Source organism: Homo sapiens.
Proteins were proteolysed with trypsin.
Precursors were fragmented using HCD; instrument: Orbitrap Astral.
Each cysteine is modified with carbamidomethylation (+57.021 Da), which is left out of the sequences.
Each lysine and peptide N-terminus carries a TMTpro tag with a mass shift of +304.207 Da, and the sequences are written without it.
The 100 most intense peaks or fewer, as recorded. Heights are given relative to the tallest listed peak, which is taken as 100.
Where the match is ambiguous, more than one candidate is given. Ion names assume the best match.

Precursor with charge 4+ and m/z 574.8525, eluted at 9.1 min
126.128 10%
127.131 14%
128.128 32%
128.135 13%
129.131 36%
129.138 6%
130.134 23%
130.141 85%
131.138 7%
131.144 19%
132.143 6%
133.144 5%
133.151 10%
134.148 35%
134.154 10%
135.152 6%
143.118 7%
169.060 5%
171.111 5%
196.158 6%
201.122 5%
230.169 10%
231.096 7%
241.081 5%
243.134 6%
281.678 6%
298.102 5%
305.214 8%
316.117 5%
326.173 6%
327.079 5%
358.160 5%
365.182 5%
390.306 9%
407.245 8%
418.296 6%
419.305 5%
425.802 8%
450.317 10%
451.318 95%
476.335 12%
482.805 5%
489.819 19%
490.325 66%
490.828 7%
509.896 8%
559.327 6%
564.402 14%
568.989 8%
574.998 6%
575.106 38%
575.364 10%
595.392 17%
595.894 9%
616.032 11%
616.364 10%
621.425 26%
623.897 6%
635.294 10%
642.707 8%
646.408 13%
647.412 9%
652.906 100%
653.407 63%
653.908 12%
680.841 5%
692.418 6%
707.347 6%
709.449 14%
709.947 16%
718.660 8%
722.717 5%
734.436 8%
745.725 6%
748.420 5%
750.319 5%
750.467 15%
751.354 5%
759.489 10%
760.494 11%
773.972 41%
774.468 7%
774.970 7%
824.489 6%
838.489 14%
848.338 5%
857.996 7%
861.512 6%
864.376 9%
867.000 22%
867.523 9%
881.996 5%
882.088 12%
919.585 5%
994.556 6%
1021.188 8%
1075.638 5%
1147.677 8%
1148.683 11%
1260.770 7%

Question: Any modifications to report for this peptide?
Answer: Modifications to report: none.

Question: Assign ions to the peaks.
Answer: 451.318 is y1, 564.402 is y2, 621.425 is y3, 750.467 is y4, 418.296 is b1, 425.802 is b2++, 490.325 is b3++, 595.392 is b5++, 652.906 is b6++, 709.449 is b7++, 773.972 is b8++, 838.489 is b9++, 867.000 is b10++, 857.996 is b10-H2O++, 390.306 is a1, 143.118 is int(GI-CO), 171.111 is int(GI), 243.134 is int(IE), 326.173 is int(PID), 358.160 is int(DIE), 305.214 is intact tag, 126.128 is tag reporter, 127.131 is tag reporter, 128.128 is tag reporter, 128.135 is tag reporter, 129.131 is tag reporter, 129.138 is tag reporter, 130.134 is tag reporter, 130.141 is tag reporter, 131.138 is tag reporter, 131.144 is tag reporter, 132.143 is tag reporter, 133.144 is tag reporter, 133.151 is tag reporter, 134.148 is tag reporter, 134.154 is tag reporter, 135.152 is tag reporter, 490.828 is b3++ M+1, 595.894 is b5++ M+1, 653.407 is b6++ M+1, 653.908 is b6++ M+2, 709.947 is b7++ M+1, 774.468 is b8++ M+1, 774.970 is b8++ M+2

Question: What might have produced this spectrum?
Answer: IKEPIDIEEGIK
Conf.: 99%

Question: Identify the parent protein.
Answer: Succinate--CoA ligase [ADP-forming] subunit beta, mitochondrial (SUCLA2, Q9P2R7), residues 204 to 215.

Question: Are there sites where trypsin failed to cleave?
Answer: 1 (after K2).

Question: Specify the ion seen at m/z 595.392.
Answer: mz=595.392; ion=b5++; description=the first 5 residues (IKEPI), charge 2+